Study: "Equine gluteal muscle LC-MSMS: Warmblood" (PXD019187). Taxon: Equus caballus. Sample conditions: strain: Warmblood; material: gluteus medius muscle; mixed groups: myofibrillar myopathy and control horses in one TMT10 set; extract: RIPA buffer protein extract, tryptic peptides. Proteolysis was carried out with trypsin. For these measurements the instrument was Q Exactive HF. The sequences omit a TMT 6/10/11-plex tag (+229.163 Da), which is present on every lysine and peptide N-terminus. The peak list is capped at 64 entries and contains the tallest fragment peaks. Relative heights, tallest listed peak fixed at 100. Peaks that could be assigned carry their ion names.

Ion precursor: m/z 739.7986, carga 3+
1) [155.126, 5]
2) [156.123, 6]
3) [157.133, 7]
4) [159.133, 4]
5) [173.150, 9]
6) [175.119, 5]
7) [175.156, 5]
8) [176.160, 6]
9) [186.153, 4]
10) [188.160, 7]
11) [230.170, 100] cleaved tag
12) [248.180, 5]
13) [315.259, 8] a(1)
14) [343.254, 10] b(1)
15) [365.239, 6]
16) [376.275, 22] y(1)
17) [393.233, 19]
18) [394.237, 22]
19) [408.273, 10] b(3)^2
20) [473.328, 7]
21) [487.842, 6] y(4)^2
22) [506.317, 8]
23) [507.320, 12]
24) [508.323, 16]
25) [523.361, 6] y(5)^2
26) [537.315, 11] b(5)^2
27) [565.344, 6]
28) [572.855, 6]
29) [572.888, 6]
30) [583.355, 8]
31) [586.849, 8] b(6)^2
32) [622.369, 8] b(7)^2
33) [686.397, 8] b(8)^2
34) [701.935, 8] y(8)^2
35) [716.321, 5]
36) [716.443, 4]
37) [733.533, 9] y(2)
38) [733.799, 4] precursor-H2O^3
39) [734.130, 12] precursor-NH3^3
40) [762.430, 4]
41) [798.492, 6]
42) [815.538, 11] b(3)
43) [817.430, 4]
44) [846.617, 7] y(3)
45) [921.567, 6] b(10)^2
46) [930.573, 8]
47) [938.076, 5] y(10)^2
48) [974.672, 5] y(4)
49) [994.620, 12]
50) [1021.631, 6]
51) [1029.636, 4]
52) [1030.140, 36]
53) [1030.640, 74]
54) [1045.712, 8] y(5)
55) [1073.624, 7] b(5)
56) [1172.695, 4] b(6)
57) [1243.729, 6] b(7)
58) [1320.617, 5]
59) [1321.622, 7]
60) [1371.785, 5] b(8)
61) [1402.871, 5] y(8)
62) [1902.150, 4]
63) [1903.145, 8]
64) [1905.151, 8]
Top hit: LKDEEVAQLKK
Confidence: very high, 99%
Lower-ranked matches: none in contention
Modified residues: only the fixed ones; Molecular formula: C89[13C]16H181N19[15N]4O27; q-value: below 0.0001; Species: Equus caballus; Precursor neutral mass: 2216.374 Da